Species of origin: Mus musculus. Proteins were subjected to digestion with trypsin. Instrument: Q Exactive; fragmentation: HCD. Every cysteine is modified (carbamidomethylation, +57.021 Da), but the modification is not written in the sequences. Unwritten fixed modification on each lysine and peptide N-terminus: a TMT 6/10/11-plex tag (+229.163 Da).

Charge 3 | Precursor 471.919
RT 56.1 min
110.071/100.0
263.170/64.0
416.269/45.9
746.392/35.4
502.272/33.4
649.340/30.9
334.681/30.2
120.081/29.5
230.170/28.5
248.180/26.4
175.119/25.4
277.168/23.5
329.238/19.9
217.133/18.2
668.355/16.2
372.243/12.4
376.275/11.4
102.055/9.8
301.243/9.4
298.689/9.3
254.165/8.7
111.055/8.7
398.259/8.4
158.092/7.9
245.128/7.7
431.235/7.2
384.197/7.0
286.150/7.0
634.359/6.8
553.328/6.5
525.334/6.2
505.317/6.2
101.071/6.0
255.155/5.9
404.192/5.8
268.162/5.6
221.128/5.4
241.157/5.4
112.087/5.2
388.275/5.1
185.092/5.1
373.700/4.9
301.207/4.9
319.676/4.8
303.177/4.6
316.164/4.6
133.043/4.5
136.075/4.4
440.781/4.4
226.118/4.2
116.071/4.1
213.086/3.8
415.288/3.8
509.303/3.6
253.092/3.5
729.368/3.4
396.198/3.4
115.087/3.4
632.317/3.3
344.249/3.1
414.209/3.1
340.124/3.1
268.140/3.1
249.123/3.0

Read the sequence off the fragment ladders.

Converting the precursor at m/z 471.919 (3+) to neutral mass gives 1412.735 Da.

y ions, from the C-terminus, starting at water plus a proton (19.018):
y1 175.119: +156.101 = R
y2 303.177: +128.058 = Q
y3 431.235: +128.058 = Q
y4 502.272: +71.037 = A
y5 649.340: +147.068 = F
y6 746.392: +97.052 = P
Delta mass, final y ion to intact peptide (MH+): 667.35 = an unresolved gap

Start at 1.007 (a proton) and follow the b series from the N-terminus:
b1 329.238: +328.231 = V with the terminal +229.16
b2 416.269: +87.031 = S
b3 553.328: +137.059 = H
b4 668.355: +115.027 = D

The sequence assigned to this spectrum is VSHDPFAQQR, and its computed mass is 1412.736 Da.

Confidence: 99%
Ion assignments: {"110.071": "imm. H", "416.269": "b2", "746.392": "y6", "502.272": "y4", "649.340": "y5", "334.681": "b4^2", "120.081": "imm. F", "230.170": "whole tag", "175.119": "y1", "277.168": "b3^2", "329.238": "b1", "217.133": "internal-PF-CO", "668.355": "b4", "301.243": "a1", "398.259": "b2-H2O", "158.092": "y1-NH3", "245.128": "internal-PF", "431.235": "y3", "286.150": "y2-NH3", "553.328": "b3", "525.334": "a3", "101.071": "imm. Q", "268.162": "b3-H2O^2", "112.087": "imm. R-NH3", "388.275": "a2", "185.092": "internal-DP-CO", "373.700": "y6^2", "303.177": "y2", "316.164": "internal-PFA", "213.086": "internal-DP", "253.092": "internal-HD", "729.368": "y6-NH3", "632.317": "y5-NH3", "414.209": "y3-NH3", "340.124": "internal-SHD"}